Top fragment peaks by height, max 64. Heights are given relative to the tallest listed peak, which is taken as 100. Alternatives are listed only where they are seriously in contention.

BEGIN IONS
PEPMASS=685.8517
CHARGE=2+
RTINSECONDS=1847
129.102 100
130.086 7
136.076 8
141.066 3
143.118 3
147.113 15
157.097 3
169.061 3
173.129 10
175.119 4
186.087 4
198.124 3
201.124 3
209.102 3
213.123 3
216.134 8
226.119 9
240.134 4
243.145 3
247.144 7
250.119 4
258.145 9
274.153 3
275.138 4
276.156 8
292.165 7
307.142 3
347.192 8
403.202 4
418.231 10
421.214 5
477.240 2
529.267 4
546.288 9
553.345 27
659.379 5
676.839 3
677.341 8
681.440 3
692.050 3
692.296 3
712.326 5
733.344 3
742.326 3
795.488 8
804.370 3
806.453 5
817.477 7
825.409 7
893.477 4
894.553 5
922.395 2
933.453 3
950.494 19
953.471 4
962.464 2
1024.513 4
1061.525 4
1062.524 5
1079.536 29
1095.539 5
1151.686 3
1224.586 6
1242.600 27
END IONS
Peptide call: KYEGSFIQAAEK [very high]
PTMs: none | Formula: C62H95N15O20 | Calculated mass: 1369.6878 Da | Mass error: +0.8 ppm | Matched intensity: 68% | Bond coverage: 10 of 11 | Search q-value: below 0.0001 | From protein: Complement component 6, duplicate 2 (LOC127370008, A0A8C4NZE6) | Protein's organism: Dicentrarchus labrax
Fragment annotation:
m/z 147.113: y1
m/z 276.156: y2
m/z 347.192: y3
m/z 418.231: y4
m/z 546.288: y5
m/z 659.379: y6
m/z 893.477: y8
m/z 950.494: y9
m/z 1079.536: y10
m/z 1242.600: y11
m/z 292.165: b2
m/z 421.214: b3
m/z 712.326: b6
m/z 825.409: b7
m/z 953.471: b8
m/z 477.240: b8^2
m/z 1024.513: b9
m/z 1095.539: b10
m/z 1224.586: b11
m/z 129.102: y1-H2O
m/z 130.086: y1-NH3
m/z 258.145: y2-H2O
m/z 529.267: y5-NH3
m/z 1061.525: y10-H2O
m/z 1062.524: y10-NH3
m/z 274.153: b2-H2O
m/z 275.138: b2-NH3
m/z 403.202: b3-H2O
m/z 676.839: p-H2O^2
m/z 677.341: p-NH3^2
m/z 136.076: imm. Y

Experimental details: Source species: Dicentrarchus labrax. Conditions of this sample: material: blood serum. The digestion used trypsin. The measurements were made on Orbitrap Exploris 480.